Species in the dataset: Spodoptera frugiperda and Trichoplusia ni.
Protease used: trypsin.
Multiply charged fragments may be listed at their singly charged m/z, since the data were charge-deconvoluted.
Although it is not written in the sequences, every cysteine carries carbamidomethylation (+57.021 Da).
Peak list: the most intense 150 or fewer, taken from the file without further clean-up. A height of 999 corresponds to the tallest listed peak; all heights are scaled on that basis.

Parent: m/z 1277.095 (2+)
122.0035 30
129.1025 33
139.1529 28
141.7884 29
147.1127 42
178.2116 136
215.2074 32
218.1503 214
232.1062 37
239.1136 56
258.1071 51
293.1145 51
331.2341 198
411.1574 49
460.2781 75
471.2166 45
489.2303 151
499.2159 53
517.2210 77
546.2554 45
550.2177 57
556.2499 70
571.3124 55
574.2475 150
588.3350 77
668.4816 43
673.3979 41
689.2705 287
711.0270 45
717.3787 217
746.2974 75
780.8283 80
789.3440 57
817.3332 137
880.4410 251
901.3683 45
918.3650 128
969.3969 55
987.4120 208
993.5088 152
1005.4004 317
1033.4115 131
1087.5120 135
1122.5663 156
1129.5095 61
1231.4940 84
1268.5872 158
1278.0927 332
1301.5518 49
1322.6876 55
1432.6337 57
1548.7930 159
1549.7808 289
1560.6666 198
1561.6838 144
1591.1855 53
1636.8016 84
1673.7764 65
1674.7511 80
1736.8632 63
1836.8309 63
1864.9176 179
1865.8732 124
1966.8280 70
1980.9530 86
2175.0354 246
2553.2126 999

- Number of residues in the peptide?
  23 residues.

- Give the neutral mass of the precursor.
  The value is 2552.175 Da, the product of (m/z − 1.00728) and 2.

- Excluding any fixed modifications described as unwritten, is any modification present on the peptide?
  Yes, it carries deamidation on N6.

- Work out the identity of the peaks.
  147.1127 is y1, 218.1503 is y2, 331.2341 is y3, 460.2781 is y4, 588.3350 is y5, 717.3787 is y6, 880.4410 is y7, 993.5088 is y8, 1122.5663 is y9, 1322.6876 is y11, 1548.7930 is y13, 1736.8632 is y15, 1864.9176 is y17, 1087.5120 is y20 2+, 517.2210 is b4, 574.2475 is b5, 689.2705 is b6, 746.2974 is b7, 817.3332 is b8, 918.3650 is b9, 1005.4004 is b10, 1231.4940 is b12, 1560.6666 is b15, 780.8283 is b15 2+, 1673.7764 is b16, 1836.8309 is b17, 129.1025 is y1-H2O, 571.3124 is y5-NH3, 1129.5095 is y21-NH3 2+, 499.2159 is b4-H2O, 901.3683 is b9-NH3, 987.4120 is b10-H2O, 489.2303 is a4, 1268.5872 is prec-NH3 2+, 239.1136 is internal-TH, 258.1071 is internal-EQ, 293.1145 is internal-YE, 550.2177 is internal-YEQE

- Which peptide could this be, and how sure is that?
  FMTHGN(+0.98)GATSPESLELYEQELAK
How sure: very strong